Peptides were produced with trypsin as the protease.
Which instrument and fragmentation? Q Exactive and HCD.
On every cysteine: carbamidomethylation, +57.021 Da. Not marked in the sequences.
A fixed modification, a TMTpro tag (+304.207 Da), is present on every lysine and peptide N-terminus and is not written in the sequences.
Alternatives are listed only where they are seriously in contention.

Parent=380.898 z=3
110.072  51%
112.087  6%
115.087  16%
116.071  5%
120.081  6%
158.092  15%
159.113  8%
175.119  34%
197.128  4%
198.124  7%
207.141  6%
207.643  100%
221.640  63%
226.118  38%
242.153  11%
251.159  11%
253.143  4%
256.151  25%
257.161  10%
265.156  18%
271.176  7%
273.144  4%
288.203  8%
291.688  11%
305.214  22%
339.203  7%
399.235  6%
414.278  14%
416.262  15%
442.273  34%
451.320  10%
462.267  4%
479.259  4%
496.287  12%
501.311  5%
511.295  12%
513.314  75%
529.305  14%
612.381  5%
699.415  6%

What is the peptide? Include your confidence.
HSVPQIR
Posterior probability: 99%

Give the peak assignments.
y_4+	513.31
b_1++	221.64
imm(H)	110.07
int PQ	226.12
y_1+	175.12
b_1+	442.27
b_2-H2O++	256.15
cleaved tag	305.21
b_2++	265.16
y_3+	416.26
y_1-NH3+	158.09
b_2+	529.31
a_1+	414.28
y_4-NH3+	496.29
b_2-H2O+	511.30
y_4++	257.16
y_2+	288.20
int PQ-CO	198.12
y_2-NH3+	271.18
int PQI	339.20
imm(R-NH3)	112.09
y_6+	699.42
y_3-NH3+	399.24
a_2+	501.31
y_5+	612.38
int VP	197.13

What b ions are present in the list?
b1 and b2.

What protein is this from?
E3 ubiquitin-protein ligase listerin (LTN1, O94822), residues 266 to 272.

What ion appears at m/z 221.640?
m/z 221.640 is labelled b_1++, which refers to the first residue (H), charge 2+.

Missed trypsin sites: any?
Missed sites: 0.